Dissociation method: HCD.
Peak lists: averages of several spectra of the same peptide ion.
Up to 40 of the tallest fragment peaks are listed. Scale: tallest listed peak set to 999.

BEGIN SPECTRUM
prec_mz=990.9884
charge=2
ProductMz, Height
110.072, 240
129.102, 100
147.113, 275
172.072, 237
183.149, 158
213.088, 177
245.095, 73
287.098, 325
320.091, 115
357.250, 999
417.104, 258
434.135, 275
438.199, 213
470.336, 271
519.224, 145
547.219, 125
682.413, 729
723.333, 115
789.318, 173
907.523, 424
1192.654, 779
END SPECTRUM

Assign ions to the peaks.
147.113 = y1 +K | 357.250 = y3 +PL | 470.336 = y4 +I | 682.413 = y6 +PD | 907.523 = y8 +PQ | 1192.654 = y11 +PST | 172.072 = b2 +NG | 287.098 = b3 +D | 434.135 = b4 +M[+15.9949] | 547.219 = b5 +L | 789.318 = b7 +NQ | 129.102 = y1-H2O | 417.104 = b4-NH3 | 519.224 = a5 | 213.088 = int. PD | 320.091 = int. GDM[+15.9949] | 438.199 = int. PQPD

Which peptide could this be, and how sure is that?
* NGDM[+15.9949]LNQPSTPQPDIPLK | near certain

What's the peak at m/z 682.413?
That's y6 at m/z 682.413, in other words the last 6 residues (PDIPLK), charge 1+.

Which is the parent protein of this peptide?
Uncharacterized protein YhhA (yhhA, P0ADX7), residues 125 to 142.